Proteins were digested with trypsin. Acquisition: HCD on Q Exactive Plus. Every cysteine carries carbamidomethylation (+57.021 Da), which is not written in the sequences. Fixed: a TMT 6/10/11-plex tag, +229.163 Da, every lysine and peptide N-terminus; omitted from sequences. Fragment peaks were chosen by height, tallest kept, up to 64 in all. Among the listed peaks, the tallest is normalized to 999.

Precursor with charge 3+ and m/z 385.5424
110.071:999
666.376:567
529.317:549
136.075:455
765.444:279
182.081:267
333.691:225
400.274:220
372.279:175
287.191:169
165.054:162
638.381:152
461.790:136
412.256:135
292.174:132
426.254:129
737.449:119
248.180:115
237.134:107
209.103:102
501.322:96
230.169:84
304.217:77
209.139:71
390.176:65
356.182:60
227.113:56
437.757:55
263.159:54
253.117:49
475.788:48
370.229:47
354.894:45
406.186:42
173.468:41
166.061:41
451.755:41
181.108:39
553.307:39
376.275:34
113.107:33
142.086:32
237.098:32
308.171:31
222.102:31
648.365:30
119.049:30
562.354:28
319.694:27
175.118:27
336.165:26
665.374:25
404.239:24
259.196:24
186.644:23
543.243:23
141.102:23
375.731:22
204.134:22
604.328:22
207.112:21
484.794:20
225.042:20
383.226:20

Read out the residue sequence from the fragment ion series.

A precursor at m/z 385.5424 with charge 3+ means a neutral mass of 1153.605 Da.

y fragments, read from the C-terminus, starting with one water and one proton (19.018):
y1 182.081: +163.063 = Y
y2 253.117: +71.036 = A
y3 390.176: +137.059 = H
From the final y ion to the full peptide (MH+): 764.44 = an unread stretch

b series from the N-terminal end, starting value H+ (1.007):
b1 287.191: +286.184 = G with the terminal +229.16
b2 400.274: +113.083 = L/I
b3 529.317: +129.043 = E
b4 666.376: +137.059 = H
b5 765.444: +99.068 = V
Gap from the last b ion to MH+ - H2O: 371.16 = an unread stretch

With a calculated mass of 1153.608 Da, GIEHVHAY is the matched peptide. These steps cannot tell L from I.

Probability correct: 99%
Ion assignments:
182.08 → y1
253.12 → y2
390.18 → y3
287.19 → b1
400.27 → b2
529.32 → b3
666.38 → b4
333.69 → b4^2
765.44 → b5
383.23 → b5^2
451.76 → b6^2
648.37 → b4-18
259.20 → a1
372.28 → a2
501.32 → a3
638.38 → a4
737.45 → a5
181.11 → int. HA-28
209.10 → int. HA
209.14 → int. HV-28
237.13 → int. HV
308.17 → int. VHA
110.07 → imm H
136.08 → imm Y
230.17 → whole tag